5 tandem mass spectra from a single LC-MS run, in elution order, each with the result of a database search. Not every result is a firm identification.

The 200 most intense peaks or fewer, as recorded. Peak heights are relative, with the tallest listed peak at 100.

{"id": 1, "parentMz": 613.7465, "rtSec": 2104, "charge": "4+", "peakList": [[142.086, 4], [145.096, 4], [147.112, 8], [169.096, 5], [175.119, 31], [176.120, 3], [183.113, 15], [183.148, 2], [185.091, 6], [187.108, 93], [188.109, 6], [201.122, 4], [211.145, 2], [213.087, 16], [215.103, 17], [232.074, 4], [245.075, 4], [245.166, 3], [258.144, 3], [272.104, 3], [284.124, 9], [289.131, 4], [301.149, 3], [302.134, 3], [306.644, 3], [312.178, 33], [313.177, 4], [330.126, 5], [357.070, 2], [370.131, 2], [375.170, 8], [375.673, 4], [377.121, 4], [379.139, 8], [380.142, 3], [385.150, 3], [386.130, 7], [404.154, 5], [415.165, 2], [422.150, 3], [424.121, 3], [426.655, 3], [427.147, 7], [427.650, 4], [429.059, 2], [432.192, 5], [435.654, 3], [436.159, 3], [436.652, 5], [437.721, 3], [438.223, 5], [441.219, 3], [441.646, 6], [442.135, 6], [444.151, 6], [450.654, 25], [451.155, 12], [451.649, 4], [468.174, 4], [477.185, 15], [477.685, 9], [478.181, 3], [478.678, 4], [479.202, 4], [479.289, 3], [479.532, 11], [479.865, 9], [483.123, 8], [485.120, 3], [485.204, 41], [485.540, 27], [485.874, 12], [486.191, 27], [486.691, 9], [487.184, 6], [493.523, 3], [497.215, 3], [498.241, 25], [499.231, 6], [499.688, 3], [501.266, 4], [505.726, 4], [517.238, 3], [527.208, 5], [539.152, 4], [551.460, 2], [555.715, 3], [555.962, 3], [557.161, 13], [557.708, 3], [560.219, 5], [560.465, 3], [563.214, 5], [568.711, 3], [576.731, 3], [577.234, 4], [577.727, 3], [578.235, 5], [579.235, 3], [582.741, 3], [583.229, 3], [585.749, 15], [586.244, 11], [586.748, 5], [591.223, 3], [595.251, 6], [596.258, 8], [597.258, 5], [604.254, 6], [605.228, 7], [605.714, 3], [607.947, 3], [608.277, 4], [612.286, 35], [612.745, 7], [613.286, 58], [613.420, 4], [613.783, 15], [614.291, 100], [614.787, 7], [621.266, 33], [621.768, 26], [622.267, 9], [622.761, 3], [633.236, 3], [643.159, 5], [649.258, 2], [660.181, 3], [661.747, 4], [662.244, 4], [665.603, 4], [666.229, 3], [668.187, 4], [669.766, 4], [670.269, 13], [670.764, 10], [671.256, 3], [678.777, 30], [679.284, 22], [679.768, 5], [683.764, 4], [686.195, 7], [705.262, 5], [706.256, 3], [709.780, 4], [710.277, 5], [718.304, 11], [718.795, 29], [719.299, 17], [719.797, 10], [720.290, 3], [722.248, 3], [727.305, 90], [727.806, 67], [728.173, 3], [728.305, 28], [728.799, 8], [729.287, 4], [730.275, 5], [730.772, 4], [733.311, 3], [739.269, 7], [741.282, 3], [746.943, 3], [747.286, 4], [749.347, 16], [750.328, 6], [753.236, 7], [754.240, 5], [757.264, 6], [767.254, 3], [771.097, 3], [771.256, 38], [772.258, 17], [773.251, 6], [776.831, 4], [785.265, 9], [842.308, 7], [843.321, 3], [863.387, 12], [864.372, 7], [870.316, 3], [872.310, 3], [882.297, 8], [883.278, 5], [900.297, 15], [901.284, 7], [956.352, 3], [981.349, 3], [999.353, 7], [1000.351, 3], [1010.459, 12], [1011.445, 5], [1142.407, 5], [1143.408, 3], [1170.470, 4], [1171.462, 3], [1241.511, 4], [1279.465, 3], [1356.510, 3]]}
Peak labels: y_1 +R 175.119 | y_2 +H 312.178 | y_3 +E 441.219 | y_4 +G 498.241 | y_5++ +N 306.644 | y_6 +H 749.347 | y_6++ 375.170 | y_7 +N 863.387 | y_7++ 432.192 | y_8 +F 1010.459 | y_8++ 505.726 | y_9 +C[Carbamidomethyl] 1170.470 | y_9++ 585.749 | y_10 +A 1241.511 | y_10++ 621.266 | y_11++ +D 678.777 | y_12++ +P 727.305 | y_12+++ 485.204 | y_13++ +V 776.831 | y_18++++ 560.219 | b_2 +DV 215.103 | b_3 +D 330.126 | b_4 +E[Cation:Al] 483.123 | b_5 +C[Carbamidomethyl] 643.159 | b_6 +K 771.256 | b_6++ 386.130 | b_7 +E 900.297 | b_7++ 450.654 | b_8 +V 999.353 | b_17+++ 671.256 | y_5-NH3 595.251 | y_8-NH3++ 497.215 | y_9-H2O++ 576.731 | y_9-NH3++ 577.234 | y_11-H2O++ 669.766 | y_11-NH3++ 670.269 | y_12-H2O++ 718.304 | y_12-NH3++ 718.795 | b_6-H2O 753.236 | b_6-H2O++ 377.121 | b_7-H2O 882.297 | b_7-NH3 883.278 | b_7-H2O++ 441.646 | b_7-NH3++ 442.135 | b_8-H2O 981.349 | b_11-NH3++ 633.236 | b_14-H2O++ 843.321 | a_2 187.108 | a_3 302.134 | PD-CO internal 185.091 | PD internal 213.087 | AC[Carbamidomethyl] internal 232.074 | KE internal 258.144 | PDA internal 284.124 | C[Carbamidomethyl]K internal 289.131 | C[Carbamidomethyl]FN internal 422.150 | PDAC[Carbamidomethyl] internal 444.151 | DE[Cation:Al]C[Carbamidomethyl]K internal 557.161 | PDAC[Carbamidomethyl]F internal 591.223 | PDAC[Carbamidomethyl]FN internal 705.262 | y_1 isotope 176.120 | a_2 isotope 188.109 | y_6++ isotope 375.673 | b_7++ isotope 451.155 | y_12+++ isotope 485.540 | y_12+++ 2nd isotope 485.874 | y_18++++ isotope 560.465 | y_10++ isotope 621.768 | y_10++ 2nd isotope 622.267 | y_11++ isotope 679.284 | y_12-NH3++ isotope 719.299 | y_12-NH3++ 2nd isotope 719.797 | y_12++ isotope 727.806 | y_12++ 2nd isotope 728.305 | b_6-H2O isotope 754.240 | b_6 isotope 772.258 | b_8 isotope 1000.351
Leading candidate: DVDEC[Carbamidomethyl]KEVPDAC[Carbamidomethyl]FNHNGEHR and an aluminium ion in place of three protons (+23.958 Da), position not fixed by the fragments
Confidence: 0.90
Protein's organism: Mus musculus

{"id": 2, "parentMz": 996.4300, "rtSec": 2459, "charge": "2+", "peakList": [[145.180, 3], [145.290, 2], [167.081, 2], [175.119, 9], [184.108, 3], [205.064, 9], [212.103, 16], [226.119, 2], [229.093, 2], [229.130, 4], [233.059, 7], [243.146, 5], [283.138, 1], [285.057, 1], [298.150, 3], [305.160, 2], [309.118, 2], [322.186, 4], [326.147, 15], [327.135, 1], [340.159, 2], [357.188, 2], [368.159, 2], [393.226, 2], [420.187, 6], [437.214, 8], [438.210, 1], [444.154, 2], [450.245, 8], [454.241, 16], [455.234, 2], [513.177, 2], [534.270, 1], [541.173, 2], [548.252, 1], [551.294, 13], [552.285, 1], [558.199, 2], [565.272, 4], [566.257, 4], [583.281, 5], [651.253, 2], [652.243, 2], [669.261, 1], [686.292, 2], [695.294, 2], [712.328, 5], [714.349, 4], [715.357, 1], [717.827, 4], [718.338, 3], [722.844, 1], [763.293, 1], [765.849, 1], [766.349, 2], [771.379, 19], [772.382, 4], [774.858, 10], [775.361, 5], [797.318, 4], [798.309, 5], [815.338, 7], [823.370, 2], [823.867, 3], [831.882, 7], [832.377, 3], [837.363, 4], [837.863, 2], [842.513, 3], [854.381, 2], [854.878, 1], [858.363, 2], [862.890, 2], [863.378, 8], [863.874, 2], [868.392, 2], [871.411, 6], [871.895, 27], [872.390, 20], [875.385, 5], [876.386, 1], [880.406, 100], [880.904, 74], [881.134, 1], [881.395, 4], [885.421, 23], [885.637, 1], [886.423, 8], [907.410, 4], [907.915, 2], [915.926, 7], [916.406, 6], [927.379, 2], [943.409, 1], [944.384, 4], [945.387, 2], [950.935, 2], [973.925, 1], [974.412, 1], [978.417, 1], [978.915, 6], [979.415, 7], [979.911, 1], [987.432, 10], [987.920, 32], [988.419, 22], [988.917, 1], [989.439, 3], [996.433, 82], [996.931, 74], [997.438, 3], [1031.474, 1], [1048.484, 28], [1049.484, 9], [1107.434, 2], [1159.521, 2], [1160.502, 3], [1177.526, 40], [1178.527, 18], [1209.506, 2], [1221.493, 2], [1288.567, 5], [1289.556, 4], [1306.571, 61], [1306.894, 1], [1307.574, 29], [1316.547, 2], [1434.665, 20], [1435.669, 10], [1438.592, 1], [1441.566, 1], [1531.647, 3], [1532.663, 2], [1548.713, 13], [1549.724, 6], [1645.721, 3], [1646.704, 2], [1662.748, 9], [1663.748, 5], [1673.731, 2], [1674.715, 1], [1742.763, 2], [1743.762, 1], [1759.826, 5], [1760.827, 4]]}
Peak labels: none made
Leading candidate: unassigned

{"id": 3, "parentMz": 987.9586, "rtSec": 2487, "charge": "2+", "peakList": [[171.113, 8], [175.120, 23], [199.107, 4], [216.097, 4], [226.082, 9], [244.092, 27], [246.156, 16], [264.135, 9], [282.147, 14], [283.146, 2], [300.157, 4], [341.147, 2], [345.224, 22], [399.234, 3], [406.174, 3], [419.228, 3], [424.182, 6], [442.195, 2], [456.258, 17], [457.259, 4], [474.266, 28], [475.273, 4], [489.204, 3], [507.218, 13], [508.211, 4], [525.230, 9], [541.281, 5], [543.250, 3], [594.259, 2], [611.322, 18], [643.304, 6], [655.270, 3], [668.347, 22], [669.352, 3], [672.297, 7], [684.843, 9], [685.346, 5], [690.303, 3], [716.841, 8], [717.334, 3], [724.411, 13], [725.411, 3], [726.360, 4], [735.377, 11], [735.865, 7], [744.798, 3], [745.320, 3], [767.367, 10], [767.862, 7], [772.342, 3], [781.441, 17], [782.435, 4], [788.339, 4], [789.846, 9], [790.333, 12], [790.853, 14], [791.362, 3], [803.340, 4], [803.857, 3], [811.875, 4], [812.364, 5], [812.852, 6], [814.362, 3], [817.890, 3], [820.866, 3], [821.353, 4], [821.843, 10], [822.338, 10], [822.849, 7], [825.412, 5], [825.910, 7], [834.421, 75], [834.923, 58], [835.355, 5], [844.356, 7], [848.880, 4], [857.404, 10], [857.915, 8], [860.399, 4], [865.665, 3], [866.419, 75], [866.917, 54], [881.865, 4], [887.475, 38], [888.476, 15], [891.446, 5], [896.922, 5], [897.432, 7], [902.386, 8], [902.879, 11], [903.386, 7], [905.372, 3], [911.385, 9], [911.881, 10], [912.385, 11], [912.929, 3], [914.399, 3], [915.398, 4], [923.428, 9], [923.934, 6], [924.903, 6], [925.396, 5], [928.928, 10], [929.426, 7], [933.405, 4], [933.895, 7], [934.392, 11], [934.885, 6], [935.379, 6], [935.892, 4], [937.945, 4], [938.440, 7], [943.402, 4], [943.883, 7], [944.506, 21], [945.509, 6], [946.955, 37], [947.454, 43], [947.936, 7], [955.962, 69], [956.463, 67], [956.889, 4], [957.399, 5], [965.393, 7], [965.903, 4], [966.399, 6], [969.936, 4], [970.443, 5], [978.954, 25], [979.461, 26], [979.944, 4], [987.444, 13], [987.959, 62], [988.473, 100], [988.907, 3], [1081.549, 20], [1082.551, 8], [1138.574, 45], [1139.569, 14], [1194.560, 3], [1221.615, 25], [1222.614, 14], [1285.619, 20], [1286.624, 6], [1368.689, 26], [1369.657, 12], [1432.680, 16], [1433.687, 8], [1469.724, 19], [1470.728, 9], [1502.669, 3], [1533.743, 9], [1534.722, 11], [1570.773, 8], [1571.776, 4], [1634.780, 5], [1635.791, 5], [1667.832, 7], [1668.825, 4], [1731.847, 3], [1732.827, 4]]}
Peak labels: y_1 +R 175.120 | y_2 +A 246.156 | y_3 +V 345.224 | y_4 +E 474.266 | y_5 +H 611.322 | y_6 +L 724.411 | y_7 +Y 887.475 | y_8 +H[Carbamidomethyl] 1081.549 | y_8++ 541.281 | y_9 +G 1138.574 | y_10 +M[Oxidation] 1285.619 | y_10++ 643.304 | y_11 +F 1432.680 | y_11++ 716.841 | y_12 +T 1533.743 | y_12++ 767.367 | y_13 +T 1634.780 | y_13++ 817.890 | y_14 +P 1731.847 | y_14++ 866.419 | y_15++ +N 923.428 | b_2 +EN 244.092 | b_3 +P 341.147 | b_4 +T 442.195 | b_5 +T 543.250 | b_6 +F 690.303 | y_4-H2O 456.258 | y_10-CH4SO 1221.615 | y_11-CH4SO 1368.689 | y_11-CH4SO++ 684.843 | y_12-CH4SO 1469.724 | y_13-CH4SO 1570.773 | y_14-CH4SO 1667.832 | y_14-CH4SO++ 834.421 | y_14-H2O++ 857.404 | b_2-H2O 226.082 | b_4-H2O 424.182 | b_5-H2O 525.230 | b_6-H2O 672.297 | a_2 216.097 | parent-CH4SO++ 955.962 | parent-H2O++ 978.954 | parent++ 987.959 | VA internal 171.113 | PT internal 199.107 | PTT-H2O internal 282.147 | PTT internal 300.157 | PTTFM[Oxidation] internal 594.259 | y_4-H2O isotope 457.259 | y_4 isotope 475.273 | y_11-CH4SO++ isotope 685.346 | y_6 isotope 725.411 | y_12++ isotope 767.862 | y_14-CH4SO++ isotope 834.923 | y_14++ isotope 866.917 | y_7 isotope 888.476 | y_15++ isotope 923.934 | parent-CH4SO++ isotope 956.463 | parent-H2O++ isotope 979.461 | y_8 isotope 1082.551 | y_9 isotope 1139.569 | y_10-CH4SO isotope 1222.614 | y_10 isotope 1286.624 | y_11 isotope 1433.687 | y_12-CH4SO isotope 1470.728 | y_13-CH4SO isotope 1571.776 | y_13 isotope 1635.791 | y_14-CH4SO isotope 1668.825
Leading candidate: ENPTTFM[Oxidation]GH[Carbamidomethyl]YLHEVAR
Confidence: 0.65
Other contenders: ENPTTFM[Oxidation]GHYLH[Carbamidomethyl]EVAR (confidence 0.05); something else (confidence 0.30)
Positional isomers that this scan does not fully resolve.

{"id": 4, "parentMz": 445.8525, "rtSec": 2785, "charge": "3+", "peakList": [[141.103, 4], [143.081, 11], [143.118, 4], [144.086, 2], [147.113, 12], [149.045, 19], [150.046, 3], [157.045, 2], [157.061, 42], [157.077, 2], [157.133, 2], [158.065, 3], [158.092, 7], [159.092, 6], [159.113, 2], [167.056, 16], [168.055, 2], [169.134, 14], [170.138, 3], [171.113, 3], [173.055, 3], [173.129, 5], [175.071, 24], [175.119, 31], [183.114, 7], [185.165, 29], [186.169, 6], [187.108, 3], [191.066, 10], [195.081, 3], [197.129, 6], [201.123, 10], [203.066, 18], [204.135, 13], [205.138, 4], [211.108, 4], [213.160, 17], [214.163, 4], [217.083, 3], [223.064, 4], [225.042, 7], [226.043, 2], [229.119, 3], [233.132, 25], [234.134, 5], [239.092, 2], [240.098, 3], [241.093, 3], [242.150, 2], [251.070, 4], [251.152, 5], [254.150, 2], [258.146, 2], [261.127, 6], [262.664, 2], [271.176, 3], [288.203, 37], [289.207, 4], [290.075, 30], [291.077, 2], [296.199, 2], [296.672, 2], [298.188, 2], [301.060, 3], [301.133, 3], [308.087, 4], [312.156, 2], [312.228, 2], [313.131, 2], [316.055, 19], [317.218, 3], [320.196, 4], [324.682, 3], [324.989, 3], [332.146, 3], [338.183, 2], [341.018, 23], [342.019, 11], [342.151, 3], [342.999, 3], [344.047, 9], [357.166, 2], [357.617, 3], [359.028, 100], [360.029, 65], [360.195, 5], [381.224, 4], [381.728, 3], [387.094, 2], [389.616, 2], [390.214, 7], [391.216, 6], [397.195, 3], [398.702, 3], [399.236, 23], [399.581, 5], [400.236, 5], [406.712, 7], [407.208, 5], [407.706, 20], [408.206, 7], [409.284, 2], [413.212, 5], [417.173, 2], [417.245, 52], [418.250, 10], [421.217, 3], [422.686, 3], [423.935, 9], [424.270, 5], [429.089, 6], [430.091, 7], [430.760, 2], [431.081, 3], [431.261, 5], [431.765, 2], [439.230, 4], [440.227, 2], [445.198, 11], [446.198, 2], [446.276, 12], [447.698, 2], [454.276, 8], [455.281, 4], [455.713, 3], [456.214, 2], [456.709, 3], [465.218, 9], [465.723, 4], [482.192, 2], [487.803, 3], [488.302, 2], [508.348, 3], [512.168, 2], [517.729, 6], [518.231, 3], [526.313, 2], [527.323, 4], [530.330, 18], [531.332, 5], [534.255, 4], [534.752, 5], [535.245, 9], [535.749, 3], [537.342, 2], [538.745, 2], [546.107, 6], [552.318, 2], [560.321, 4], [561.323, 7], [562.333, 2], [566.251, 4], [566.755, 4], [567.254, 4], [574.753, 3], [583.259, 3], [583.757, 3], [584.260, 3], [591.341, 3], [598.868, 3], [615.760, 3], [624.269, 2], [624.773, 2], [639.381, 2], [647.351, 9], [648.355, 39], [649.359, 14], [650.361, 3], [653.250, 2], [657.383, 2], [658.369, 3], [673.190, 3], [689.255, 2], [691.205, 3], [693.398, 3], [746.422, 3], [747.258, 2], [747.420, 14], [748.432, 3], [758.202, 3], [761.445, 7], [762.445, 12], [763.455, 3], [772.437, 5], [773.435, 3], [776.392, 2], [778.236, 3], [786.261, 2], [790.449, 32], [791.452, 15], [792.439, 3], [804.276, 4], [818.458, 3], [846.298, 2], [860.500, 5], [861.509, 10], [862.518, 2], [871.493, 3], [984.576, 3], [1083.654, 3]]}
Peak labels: y_1 +R 175.119 | y_2 +L 288.203 | y_3 +E 417.245 | y_4 +I 530.330 | y_5 +Y 693.398 | y_6 +P 790.449 | y_7++ +D[Cation:Al] 465.218 | b_2 +SD 203.066 | b_5 +GM[Oxidation]D[Cation:Al] 546.107 | y_1-NH3 158.092 | y_2-NH3 271.176 | y_3-H2O 399.236 | y_6-H2O 772.437 | y_7-NH3++ 456.709 | y_10-H2O++ 615.760 | a_2 175.071 | GM[Oxidation]D[Cation:Al] internal 344.047 | y_2 isotope 289.207 | y_3-H2O isotope 400.236 | y_3 isotope 418.250 | y_7++ isotope 465.723 | y_4 isotope 531.332 | y_6-H2O isotope 773.435 | y_6 isotope 791.452
Leading candidate: SDGM[Oxidation]DPYIELR plus an aluminium ion in place of three protons (+23.958 Da), site not determined
Confidence: 0.90
Protein's organism: Mus musculus

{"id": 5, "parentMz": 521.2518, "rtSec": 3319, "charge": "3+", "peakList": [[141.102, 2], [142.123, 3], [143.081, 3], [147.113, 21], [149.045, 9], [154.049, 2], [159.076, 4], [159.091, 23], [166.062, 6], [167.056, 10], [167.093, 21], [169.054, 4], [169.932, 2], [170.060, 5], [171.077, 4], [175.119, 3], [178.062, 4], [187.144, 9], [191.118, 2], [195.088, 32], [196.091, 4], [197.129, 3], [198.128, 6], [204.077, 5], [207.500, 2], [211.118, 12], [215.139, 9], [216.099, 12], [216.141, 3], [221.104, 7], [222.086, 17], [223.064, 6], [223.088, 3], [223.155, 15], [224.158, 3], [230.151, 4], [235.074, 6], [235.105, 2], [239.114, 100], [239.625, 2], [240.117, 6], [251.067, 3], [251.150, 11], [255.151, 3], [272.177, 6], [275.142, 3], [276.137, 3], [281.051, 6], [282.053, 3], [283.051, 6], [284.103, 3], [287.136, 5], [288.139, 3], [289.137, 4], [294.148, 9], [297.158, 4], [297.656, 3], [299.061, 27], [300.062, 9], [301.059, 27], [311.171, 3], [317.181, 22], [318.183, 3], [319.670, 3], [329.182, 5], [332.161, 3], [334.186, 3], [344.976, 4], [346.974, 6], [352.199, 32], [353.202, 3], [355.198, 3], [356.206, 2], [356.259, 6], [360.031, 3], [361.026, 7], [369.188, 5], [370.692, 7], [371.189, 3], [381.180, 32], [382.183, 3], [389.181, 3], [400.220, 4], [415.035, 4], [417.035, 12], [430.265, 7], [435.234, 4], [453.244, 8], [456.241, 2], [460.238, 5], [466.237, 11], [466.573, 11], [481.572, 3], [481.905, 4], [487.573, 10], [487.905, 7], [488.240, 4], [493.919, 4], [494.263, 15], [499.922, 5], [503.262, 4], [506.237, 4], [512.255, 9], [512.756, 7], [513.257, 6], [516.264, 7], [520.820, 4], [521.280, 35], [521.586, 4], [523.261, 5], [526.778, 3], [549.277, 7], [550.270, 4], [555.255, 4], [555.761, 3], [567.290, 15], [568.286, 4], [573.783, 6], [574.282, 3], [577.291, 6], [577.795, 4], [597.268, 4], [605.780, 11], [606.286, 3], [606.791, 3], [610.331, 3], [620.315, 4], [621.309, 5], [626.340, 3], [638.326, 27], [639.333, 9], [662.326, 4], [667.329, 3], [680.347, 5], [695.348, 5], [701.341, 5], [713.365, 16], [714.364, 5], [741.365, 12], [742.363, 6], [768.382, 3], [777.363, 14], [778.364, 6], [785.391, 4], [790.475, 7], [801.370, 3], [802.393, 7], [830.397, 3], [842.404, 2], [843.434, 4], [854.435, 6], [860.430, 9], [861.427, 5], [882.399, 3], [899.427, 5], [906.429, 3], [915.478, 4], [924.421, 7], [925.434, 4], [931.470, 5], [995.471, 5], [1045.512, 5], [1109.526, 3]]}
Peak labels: y_1 +K 147.113 | y_2 +M[Oxidation] 294.148 | y_3 +S 381.180 | y_4 +L 494.263 | y_5 +W 680.347 | y_6 +N[Ammonia-loss] 777.363 | y_6++ 389.181 | y_7 +F 924.421 | y_8 +A 995.471 | y_9 +N 1109.526 | y_9++ 555.255 | y_10++ +T 605.780 | y_11++ +I 662.326 | y_12+++ +H 487.573 | b_2 +TH 239.114 | b_3 +I 352.199 | b_4 +T 453.244 | b_5 +N 567.290 | b_6 +A 638.326 | b_6++ 319.670 | b_7 +F 785.391 | b_8 +N[Ammonia-loss] 882.399 | y_2-CH4SO 230.151 | y_2-H2O 276.137 | y_3-CH4SO 317.181 | y_4-CH4SO 430.265 | y_5-NH3++ 332.161 | y_6-CH4SO 713.365 | y_7-CH4SO 860.430 | y_7-H2O 906.429 | y_8-CH4SO 931.470 | y_9-CH4SO 1045.512 | y_9-CH4SO++ 523.261 | y_10-CH4SO++ 573.783 | y_10-NH3++ 597.268 | b_2-H2O 221.104 | b_3-H2O 334.186 | b_4-H2O 435.234 | b_5-H2O 549.277 | b_5-NH3 550.270 | b_5-H2O++ 275.142 | b_6-H2O 620.315 | b_6-NH3 621.309 | b_7-NH3 768.382 | a_2 211.118 | a_6 610.331 | parent-CH4SO+++ 499.922 | IT-CO internal 187.144 | IT-H2O internal 197.129 | IT internal 215.139 | TN internal 216.099 | HI-CO internal 223.155 | SM[Oxidation] internal 235.074 | HI internal 251.150 | N[Ammonia-loss]W internal 284.103 | TNA internal 287.136 | ITN-H2O internal 311.171 | ITN internal 329.182 | ITNA internal 400.220 | imm(W) 159.091 | IT internal isotope 216.141 | HI-CO internal isotope 224.158 | b_2 isotope 240.117 | y_3-CH4SO isotope 318.183 | b_3 isotope 353.202 | y_3 isotope 382.183 | y_12+++ isotope 487.905 | y_12+++ 2nd isotope 488.240 | y_9++ isotope 555.761 | y_10-CH4SO++ isotope 574.282 | y_10++ isotope 606.286 | y_10++ 2nd isotope 606.791 | b_6 isotope 639.333 | y_6-CH4SO isotope 714.364 | y_6 isotope 778.364 | y_7-CH4SO isotope 861.427
Leading candidate: THITNAFN[Ammonia-loss]WLSM[Oxidation]K
Confidence: 0.75
Other contenders: something else (confidence 0.25)

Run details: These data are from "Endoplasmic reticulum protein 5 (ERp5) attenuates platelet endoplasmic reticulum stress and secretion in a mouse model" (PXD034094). This one is from Mus musculus. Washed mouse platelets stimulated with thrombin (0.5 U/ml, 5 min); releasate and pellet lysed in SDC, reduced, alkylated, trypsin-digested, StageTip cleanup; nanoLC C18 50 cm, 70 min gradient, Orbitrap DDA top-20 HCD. The sample: genotype: wild type; material: platelet releasate; treatment: thrombin 0.5 U/ml; time: 5 min; sex: male. Protease: trypsin. Tandem mass spectra were obtained on Q Exactive HF by means of HCD fragmentation.